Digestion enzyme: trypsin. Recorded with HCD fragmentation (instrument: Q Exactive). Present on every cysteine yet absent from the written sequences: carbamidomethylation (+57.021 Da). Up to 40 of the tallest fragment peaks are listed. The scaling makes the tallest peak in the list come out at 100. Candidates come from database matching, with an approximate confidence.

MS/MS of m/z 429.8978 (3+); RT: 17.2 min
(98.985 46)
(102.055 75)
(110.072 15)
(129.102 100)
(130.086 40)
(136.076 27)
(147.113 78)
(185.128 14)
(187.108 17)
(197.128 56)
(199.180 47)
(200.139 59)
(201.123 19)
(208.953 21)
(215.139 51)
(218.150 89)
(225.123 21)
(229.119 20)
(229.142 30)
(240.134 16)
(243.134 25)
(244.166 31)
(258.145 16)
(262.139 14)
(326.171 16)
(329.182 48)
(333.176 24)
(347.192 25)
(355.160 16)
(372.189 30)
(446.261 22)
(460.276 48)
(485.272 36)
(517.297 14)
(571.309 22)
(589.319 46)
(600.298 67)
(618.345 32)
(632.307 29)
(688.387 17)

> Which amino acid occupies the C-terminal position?
Lysine, symbol K.

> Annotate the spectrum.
[(147.11, "y1 +K"), (218.15, "y2 +A"), (347.19, "y3 +E"), (460.28, "y4 +I"), (589.32, "y5 +E"), (688.39, "y6 +V"), (258.15, "b2 +KE"), (372.19, "b3 +N"), (485.27, "b4 +I"), (600.30, "b5 +D"), (129.10, "y1-H2O"), (130.09, "y1-NH3"), (200.14, "y2-H2O"), (201.12, "y2-NH3"), (329.18, "y3-H2O"), (571.31, "y5-H2O"), (240.13, "b2-H2O"), (355.16, "b3-NH3"), (215.14, "int EI-CO"), (225.12, "int EI-H2O"), (229.12, "int ID"), (243.13, "int EI"), (102.06, "E immonium")]

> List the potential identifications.
1) KENIDVEIEAK: confident

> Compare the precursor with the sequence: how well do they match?
With a calculated m/z of 429.8979, the error comes to -0.2 ppm.

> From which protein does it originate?
PTS system, Lactose/Cellobiose specific IIB subunit (VSAL_I1659, B6EMG0), residues 27 to 37.

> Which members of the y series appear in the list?
y1, y2, y3, y4, y5 and y6.

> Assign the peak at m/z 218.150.
The peak at m/z 218.150 is assigned to y2, which represents the last 2 residues (AK), charge 1+.